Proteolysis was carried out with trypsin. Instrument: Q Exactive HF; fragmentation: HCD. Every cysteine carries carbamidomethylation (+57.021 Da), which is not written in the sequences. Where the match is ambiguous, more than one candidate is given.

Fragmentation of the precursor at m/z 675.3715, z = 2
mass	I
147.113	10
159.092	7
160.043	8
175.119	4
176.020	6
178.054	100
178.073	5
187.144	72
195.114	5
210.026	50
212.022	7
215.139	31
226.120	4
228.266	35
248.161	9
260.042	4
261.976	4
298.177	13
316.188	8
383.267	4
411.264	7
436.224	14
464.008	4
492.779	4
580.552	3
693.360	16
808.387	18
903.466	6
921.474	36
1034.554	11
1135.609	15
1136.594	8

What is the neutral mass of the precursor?
First m/z − 1.00728, then × 2: 1348.728 Da.

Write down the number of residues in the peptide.
The peptide has 13 residues.

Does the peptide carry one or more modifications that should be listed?
None.

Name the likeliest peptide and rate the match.
  TLTILDSGIGMTK - 99%

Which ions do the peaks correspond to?
ion	m/z
y1	147.113
a2	187.144
b2	215.139
y2	248.161
b3-H2O	298.177
b3	316.188
b4-H2O	411.264
y4	436.224
y7	693.360
y8	808.387
y9-H2O	903.466
y9	921.474
y10	1034.554
y11	1135.609

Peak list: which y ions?
y1, y2, y4, y7, y8, y9, y10 and y11.

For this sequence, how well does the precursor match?
The calculated m/z is 675.3709, so the error is +0.9 ppm.

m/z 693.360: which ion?
m/z: 693.360 | Ion: y7 | Description: the last 7 residues (SGIGMTK), charge 1+